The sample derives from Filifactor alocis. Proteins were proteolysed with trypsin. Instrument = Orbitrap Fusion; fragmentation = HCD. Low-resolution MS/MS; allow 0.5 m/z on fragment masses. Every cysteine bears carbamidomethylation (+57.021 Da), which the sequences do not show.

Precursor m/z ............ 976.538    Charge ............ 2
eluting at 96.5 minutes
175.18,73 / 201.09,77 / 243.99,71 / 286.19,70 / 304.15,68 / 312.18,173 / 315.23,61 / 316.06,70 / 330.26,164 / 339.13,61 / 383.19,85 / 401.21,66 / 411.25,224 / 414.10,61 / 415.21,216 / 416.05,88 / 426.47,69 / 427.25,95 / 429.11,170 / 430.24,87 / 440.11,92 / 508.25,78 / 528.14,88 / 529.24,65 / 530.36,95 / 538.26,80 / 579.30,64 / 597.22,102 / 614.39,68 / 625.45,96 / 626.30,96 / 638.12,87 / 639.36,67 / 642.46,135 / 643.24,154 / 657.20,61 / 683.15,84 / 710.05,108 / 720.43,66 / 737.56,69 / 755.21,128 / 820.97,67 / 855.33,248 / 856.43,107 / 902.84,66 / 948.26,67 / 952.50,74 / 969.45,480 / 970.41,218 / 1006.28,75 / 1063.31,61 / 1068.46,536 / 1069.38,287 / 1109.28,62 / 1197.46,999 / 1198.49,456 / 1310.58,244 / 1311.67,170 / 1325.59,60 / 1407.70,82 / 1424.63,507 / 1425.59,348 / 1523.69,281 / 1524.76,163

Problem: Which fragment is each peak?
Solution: y(1) = 175.18 | y(2) = 304.15 | y(4) = 530.36 | y(5) = 643.24 | y(7) = 855.33 | y(8) = 969.45 | y(9) = 1068.46 | y(10) = 1197.46 | y(11) = 1310.58 | y(12) = 1424.63 | y(13) = 1523.69 | b(4) = 429.11 | b(5) = 528.14 | b(7) = 755.21 | y(8)-NH3 = 952.50 | y(12)-NH3 = 1407.70 | a(2) = 201.09 | a(4) = 401.21 | y(7) iso1 = 856.43 | y(8) iso1 = 970.41 | y(9) iso1 = 1069.38 | y(10) iso1 = 1198.49 | y(11) iso1 = 1311.67 | y(12) iso1 = 1425.59 | y(13) iso1 = 1524.76

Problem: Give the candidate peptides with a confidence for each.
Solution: IDTVVNIEVNPDILIER
Match probability: 99%
Also possible: none found